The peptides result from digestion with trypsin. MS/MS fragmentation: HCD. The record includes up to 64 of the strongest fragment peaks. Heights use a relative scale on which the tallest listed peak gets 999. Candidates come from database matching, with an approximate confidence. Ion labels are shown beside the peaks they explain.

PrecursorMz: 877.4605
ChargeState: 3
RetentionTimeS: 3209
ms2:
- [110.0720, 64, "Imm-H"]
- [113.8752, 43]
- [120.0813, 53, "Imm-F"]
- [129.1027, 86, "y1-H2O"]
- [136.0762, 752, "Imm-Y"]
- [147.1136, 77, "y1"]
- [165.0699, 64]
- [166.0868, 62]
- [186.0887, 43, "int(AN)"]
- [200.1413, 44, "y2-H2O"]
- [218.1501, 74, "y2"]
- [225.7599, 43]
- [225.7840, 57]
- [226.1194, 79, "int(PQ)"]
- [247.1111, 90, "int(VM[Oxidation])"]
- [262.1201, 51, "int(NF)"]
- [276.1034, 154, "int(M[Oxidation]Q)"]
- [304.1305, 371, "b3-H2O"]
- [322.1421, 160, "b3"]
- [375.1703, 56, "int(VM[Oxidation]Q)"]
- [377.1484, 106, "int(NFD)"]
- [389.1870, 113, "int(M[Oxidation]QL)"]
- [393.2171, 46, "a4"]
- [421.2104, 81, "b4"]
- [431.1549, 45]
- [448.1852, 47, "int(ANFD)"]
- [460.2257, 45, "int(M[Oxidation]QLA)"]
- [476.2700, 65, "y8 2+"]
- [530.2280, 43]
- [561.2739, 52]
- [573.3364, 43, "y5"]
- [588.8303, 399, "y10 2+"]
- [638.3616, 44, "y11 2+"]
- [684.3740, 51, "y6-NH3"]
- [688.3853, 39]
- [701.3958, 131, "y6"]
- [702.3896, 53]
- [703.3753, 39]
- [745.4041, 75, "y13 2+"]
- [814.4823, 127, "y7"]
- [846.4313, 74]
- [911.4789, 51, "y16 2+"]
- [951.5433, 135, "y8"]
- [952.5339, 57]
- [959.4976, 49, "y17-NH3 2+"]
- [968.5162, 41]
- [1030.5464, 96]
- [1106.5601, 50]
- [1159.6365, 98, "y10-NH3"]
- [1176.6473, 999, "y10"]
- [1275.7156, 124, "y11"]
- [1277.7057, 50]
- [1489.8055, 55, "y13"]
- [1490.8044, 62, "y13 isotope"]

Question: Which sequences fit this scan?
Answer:
#1 ASYVM[Oxidation]QLANFDVVPQHIQNQLAK (prob. 0.90)

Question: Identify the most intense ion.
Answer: m/z 1176.6473 is due to y10, that is, the last 10 residues (PQHIQNQLAK), charge 1+.